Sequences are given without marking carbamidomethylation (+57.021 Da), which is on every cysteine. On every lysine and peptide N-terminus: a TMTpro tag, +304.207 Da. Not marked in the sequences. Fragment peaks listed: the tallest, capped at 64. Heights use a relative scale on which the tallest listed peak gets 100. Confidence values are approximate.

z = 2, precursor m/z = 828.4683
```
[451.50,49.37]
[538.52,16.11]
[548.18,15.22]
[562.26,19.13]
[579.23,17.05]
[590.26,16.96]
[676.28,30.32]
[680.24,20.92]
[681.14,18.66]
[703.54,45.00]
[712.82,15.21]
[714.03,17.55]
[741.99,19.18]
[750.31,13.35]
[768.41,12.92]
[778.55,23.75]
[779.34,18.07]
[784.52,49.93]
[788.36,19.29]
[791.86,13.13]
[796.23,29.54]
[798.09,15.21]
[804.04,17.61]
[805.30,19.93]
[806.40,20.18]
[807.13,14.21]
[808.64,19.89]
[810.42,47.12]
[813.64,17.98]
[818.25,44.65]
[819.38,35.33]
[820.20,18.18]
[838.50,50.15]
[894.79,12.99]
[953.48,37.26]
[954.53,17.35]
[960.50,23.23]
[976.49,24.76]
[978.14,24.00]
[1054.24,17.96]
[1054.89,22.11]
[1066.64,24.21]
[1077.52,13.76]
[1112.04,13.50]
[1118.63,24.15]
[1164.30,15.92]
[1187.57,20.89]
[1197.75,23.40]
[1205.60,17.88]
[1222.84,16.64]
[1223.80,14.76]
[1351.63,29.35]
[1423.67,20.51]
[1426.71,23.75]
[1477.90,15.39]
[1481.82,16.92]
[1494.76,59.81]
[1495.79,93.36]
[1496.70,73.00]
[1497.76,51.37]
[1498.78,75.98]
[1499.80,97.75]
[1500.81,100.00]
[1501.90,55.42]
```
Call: PGMIDSATQK
ID confidence: 99%
Modified residues: only the fixed ones
Calculated monoisotopic mass: 1654.9209 Da
Explained intensity: 19%
Bonds covered: 7 of 9
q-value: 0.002
Organism: Mus musculus
Measured neutral mass: 1654.922 Da
Peak annotations:
* 451.50 = y1
* 562.26 = a3 or y2-NH3
* 590.26 = b3
* 703.54 = b4
* 838.50 = y5
* 953.48 = y6
* 954.53 = y6 M+1
* 976.49 = b7
* 1066.64 = y7
* 1077.52 = b8
* 1187.57 = b9-H2O
* 1197.75 = y8
* 1205.60 = b9

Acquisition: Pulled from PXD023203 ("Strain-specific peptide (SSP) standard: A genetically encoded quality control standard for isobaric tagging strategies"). The sample material stems from Mus musculus. Mouse liver proteins digested with trypsin, peptides labelled with TMTpro 16-plex, pooled 1:1 across channels, C18 SPE; Orbitrap Eclipse LC-MS with hrMS2, SPS-MS3 or RTS-MS3 acquisition, with or without FAIMS. Sample conditions: material: liver; mixed channels: liver from 8 mouse strains (129S1/SvImJ, A/J, C57BL/6J, CAST/EiJ, NOD/ShiLtJ, NZO/HlLtJ, PWK/PhJ, WSB/EiJ). Enzymatic digestion was performed using trypsin. MS/MS on Orbitrap Eclipse, fragmentation by CID. Fragments were measured at unit resolution, so match them within 0.5 m/z.